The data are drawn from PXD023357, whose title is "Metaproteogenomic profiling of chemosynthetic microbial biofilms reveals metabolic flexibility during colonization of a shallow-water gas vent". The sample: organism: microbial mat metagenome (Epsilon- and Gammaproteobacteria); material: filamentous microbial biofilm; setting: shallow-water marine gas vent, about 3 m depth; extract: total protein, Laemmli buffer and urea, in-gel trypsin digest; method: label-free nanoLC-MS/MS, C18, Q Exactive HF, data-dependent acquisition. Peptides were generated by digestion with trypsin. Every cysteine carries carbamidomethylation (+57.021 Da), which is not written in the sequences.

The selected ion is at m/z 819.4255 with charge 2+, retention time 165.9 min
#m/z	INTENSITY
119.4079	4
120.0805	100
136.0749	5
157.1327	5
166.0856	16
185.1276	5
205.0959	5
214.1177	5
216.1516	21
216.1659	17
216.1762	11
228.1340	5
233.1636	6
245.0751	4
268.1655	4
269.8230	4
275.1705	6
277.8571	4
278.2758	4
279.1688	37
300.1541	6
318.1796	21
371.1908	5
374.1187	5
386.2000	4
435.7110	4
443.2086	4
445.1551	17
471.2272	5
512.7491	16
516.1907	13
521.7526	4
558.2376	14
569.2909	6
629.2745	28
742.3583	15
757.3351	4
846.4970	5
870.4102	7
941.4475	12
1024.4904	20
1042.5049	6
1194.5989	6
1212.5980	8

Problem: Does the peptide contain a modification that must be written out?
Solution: No, nothing to report.

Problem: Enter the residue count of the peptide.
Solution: Its length is 15 residues.

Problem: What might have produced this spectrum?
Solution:
1. LADEEAIQATLGFIF (secure, 99%)

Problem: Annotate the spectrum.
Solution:
120.08 immonium F
279.17 y2
629.27 b6
318.18 int(LGF)
1024.49 b10-H2O
445.16 int(ADEE)
166.09 y1
742.36 b7
558.24 b5
941.45 b9
1212.60 b12
870.41 b8
300.15 b3
1042.50 b10
1194.60 b12-H2O
374.12 int(DEE)
205.10 int(GF)
185.13 b2
157.13 a2
443.21 int(EEAI)
245.08 int(DE)

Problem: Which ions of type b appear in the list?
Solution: b2, b3, b5, b6, b7, b8, b9, b10 and b12.

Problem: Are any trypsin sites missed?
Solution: No, none.

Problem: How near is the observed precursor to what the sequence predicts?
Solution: theoretical_mz=819.4247; error=+1.0 ppm.